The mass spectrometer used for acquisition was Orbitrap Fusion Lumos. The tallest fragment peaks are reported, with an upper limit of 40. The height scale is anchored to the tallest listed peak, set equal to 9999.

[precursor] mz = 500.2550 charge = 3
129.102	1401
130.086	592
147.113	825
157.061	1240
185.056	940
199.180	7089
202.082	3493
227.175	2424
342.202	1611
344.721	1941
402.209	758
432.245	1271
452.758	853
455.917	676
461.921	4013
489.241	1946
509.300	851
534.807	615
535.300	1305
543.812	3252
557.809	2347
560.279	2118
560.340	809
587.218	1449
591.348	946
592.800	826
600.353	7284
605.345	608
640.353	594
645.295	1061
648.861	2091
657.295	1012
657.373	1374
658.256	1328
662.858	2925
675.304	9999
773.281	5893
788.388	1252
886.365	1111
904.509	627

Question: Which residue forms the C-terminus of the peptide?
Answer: That is lysine (K).

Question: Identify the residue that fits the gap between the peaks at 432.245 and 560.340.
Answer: For a gap of 128.095, the match is lysine (K), with residue mass 128.095.

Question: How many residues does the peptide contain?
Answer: 13 amino acid residues.

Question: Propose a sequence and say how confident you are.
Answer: SNLS[Phospho]LTDKKGVEK
Estimated confidence: 99%

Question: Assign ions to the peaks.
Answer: y1-H2O 129.102, y1-NH3 130.086, y1 147.113, b2-NH3 185.056, b2 202.082, y6++ 344.721, y4 432.245, y8++ 452.758, y9++ 509.300, y10-H3PO4++ 543.812, y5 560.340, y10++ 592.800, y11-H3PO4++ 600.353, y12-H3PO4++ 657.373, y8 904.509